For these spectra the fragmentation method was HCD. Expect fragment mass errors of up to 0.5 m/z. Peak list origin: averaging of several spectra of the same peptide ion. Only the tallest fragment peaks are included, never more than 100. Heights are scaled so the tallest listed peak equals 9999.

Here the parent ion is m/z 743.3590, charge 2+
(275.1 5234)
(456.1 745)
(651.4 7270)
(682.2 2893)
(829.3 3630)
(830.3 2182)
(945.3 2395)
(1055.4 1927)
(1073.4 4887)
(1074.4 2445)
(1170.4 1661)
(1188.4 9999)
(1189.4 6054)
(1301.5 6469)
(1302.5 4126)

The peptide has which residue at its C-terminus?
Lysine (K)

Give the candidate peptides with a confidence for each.
- ALLDEDFYEDKK - confident, 99%

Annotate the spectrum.
1188.4 = y9; 651.4 = y10(2+); 1301.5 = y10; 1189.4 = y9 13C; 275.1 = y2; 1073.4 = y8; 1302.5 = y10 13C; 829.3 = y6; 682.2 = y5; 1074.4 = y8 13C; 830.3 = y6 13C; 1055.4 = y8-H2O; 1170.4 = y9-H2O

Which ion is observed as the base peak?
The m/z 1188.4 peak is y9, meaning the last 9 residues (DEDFYEDKK), charge 1+.

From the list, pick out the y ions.
y2, y5, y6, y8, y9 and y10.

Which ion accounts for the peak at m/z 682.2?
It is y5 at m/z 682.2: the last 5 residues (YEDKK), charge 1+.